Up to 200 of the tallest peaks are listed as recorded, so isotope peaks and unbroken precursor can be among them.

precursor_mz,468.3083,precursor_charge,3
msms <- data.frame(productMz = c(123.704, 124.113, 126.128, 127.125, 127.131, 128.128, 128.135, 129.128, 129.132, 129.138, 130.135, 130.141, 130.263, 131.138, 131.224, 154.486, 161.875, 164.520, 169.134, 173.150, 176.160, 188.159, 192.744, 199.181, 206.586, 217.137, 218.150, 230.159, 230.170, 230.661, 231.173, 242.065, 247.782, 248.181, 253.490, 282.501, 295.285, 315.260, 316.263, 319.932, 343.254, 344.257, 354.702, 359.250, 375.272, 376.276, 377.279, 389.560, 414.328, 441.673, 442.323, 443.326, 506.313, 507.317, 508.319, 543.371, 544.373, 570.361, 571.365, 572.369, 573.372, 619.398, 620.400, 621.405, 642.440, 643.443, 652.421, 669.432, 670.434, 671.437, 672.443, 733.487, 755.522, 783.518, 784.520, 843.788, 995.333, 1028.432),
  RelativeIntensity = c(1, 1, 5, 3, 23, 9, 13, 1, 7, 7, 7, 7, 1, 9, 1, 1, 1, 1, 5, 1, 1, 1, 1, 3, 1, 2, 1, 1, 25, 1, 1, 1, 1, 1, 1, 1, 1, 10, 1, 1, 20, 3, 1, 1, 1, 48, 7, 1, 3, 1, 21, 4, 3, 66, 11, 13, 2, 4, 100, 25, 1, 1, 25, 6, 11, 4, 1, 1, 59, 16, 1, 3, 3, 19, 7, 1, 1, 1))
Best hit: (tmt)-IVEVLLMK(tmt)
Reliability: 0.99
Modified residues: a TMT 6/10/11-plex tag on the N-terminus and a TMT 6/10/11-plex tag on K8
Explained intensity: 94%
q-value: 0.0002
Observed mass: 1401.903 Da
Labelled peaks: 126.128 -> reporter, 127.125 -> reporter, 127.131 -> reporter, 128.128 -> reporter, 128.135 -> reporter, 129.128 -> reporter, 129.132 -> reporter, 129.138 -> reporter, 130.135 -> reporter, 130.141 -> reporter, 131.138 -> reporter, 230.170 -> intact tag, 231.173 -> intact tag isotope, 315.260 -> a1, 316.263 -> a1 isotope, 343.254 -> b1, 344.257 -> b1 isotope, 359.250 -> y1-NH3, 376.276 -> y1, 377.279 -> y1 isotope, 414.328 -> a2, 442.323 -> b2, 443.326 -> b2 isotope, 507.317 -> y2, 508.319 -> y2 isotope, 543.371 -> a3, 544.373 -> a3 isotope, 571.365 -> b3, 572.369 -> b3 isotope, 573.372 -> b3 2nd isotope, 620.400 -> y3, 621.405 -> y3 isotope, 642.440 -> a4, 643.443 -> a4 isotope, 652.421 -> b4-H2O, 670.434 -> b4, 671.437 -> b4 isotope, 672.443 -> b4 2nd isotope, 733.487 -> y4, 755.522 -> a5, 783.518 -> b5, 784.520 -> b5 isotope

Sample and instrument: The sample originates from Homo sapiens. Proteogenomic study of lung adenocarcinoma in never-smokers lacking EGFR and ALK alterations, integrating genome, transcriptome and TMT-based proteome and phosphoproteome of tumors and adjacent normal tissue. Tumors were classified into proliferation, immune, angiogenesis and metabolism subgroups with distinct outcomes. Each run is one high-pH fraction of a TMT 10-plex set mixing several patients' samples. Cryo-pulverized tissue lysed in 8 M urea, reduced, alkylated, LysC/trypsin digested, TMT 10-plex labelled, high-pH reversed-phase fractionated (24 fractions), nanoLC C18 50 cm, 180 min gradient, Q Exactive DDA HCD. Protease: trypsin. Instrument = Q Exactive; fragmentation = HCD.